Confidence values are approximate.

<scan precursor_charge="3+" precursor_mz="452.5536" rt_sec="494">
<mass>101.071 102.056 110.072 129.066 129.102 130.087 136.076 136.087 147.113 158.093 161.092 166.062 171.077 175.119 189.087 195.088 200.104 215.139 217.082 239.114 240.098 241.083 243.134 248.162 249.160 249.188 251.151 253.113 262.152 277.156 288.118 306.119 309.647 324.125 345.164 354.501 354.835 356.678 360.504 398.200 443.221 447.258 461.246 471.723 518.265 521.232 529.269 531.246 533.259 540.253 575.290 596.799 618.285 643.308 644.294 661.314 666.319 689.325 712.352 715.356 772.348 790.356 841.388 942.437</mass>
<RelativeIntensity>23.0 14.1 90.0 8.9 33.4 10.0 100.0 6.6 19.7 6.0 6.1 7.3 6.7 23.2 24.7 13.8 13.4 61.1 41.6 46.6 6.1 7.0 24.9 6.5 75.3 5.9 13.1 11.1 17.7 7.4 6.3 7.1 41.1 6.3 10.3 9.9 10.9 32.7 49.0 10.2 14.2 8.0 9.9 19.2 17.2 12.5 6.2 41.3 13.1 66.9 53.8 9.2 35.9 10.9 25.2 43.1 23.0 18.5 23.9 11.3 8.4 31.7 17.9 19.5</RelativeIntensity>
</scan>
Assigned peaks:
y1 175.119
y4 461.246
y5 518.265
y6 575.290
y7 712.352
y7^2+ 356.678
y8 841.388
y9 942.437
y9^2+ 471.723
y10^2+ 540.253
y10^3+ 360.504
y11^2+ 596.799
y11^3+ 398.200
b2 277.156
b5 644.294
y1-NH3 158.093
y10-H2O^2+ 531.246
a2 249.160
internal-HG 195.088
internal-QA 200.104
internal-HT 239.114
internal-IH 251.151
imm Q 101.071
imm E 102.056
imm H 110.072
imm Y 136.076
Possible peptides:
  YIHTEHGGSQAR, firm
Modified residues: none
Elemental formula: C57H86N20O19
Calculated mass: 1354.6378 Da
Bond coverage: 9 of 11
Taxon: Bos taurus
Probable co-eluting peptide: SEAPSGDSR (2+), giving b2 217.082, y2 262.152, b3 288.118, y5 521.232, y6 618.285, y7 689.325

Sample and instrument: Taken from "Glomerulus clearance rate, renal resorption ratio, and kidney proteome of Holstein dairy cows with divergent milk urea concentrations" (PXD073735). Taxon: Bos taurus. The sample: strain: German Holstein; material: kidney cortex and medulla; medium: total mixed ration, 15% crude protein. Protease used: trypsin. Which instrument? Q Exactive HF.